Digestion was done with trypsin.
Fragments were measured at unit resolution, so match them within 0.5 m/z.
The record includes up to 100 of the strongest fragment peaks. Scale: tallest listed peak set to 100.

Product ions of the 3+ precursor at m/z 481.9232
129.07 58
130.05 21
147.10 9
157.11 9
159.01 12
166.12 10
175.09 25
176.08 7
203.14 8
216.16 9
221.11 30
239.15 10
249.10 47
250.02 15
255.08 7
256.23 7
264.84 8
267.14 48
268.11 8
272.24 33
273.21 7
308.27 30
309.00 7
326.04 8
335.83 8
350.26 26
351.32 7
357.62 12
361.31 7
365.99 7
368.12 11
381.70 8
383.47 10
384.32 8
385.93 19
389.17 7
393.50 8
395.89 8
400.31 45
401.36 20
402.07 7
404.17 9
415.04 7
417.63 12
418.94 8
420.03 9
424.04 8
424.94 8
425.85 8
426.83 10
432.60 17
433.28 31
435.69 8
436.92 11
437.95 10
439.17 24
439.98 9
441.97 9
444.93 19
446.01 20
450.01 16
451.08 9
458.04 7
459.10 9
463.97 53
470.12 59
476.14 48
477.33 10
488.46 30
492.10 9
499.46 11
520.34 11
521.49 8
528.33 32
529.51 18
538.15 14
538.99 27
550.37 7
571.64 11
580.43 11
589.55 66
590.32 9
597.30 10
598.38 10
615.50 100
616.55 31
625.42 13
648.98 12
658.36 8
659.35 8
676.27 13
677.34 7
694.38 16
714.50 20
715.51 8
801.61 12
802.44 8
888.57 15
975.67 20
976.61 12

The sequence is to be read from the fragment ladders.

The 3+ precursor at m/z 481.9232 corresponds to a neutral mass of 1442.748 Da.

y series, read from the C-terminus, starting from water plus a proton (19.018):
y1 175.09: +156.07 = R
y2 272.24: +97.15 = P
y3 400.31: +128.07 = K/Q
y4 528.33: +128.02 = K/Q
y5 615.50: +87.17 = S
y6 714.50: +99.00 = V
y7 801.61: +87.11 = S
y8 888.57: +86.96 = S
y9 975.67: +87.10 = S
MH+ minus the last y ion: 468.09 = a gap that this step does not resolve

b series, N-terminal end first, starting from the mass of a proton (1.007):
b2 267.14: +266.13 = possibly E + H
b3 368.12: +100.98 = T

Across the two ladders, b 368.12 to the complement of y 975.67: 100.97 = T

What the steps support is {266.13}TTSSSVS(K/Q)(K/Q)PR; they leave the rest open.

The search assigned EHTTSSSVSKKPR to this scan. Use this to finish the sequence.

266.13 = EH (calculated 266.102)
The peptide's calculated mass is 1442.748 Da.

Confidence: firm, 99%
What each peak is: 175.09 y1+ +R; 272.24 y2+ +P; 400.31 y3+ +K; 528.33 y4+ +K; 264.84 y4++; 615.50 y5+ +S; 308.27 y5++; 714.50 y6+ +V; 801.61 y7+ +S; 888.57 y8+ +S; 444.93 y8++; 975.67 y9+ +S; 488.46 y9++; 538.99 y10++ +T; 589.55 y11++ +T; 658.36 y12++ +H; 267.14 b2+ +EH; 368.12 b3+ +T; 365.99 b7++; 157.11 y1-H2O+; 598.38 y5-NH3+; 249.10 b2-H2O+; 239.15 a2+ or y6+++; 476.14 p-H2O+++; 616.55 y5+ 13C; 715.51 y6+ 13C; 802.44 y7+ 13C; 976.61 y9+ 13C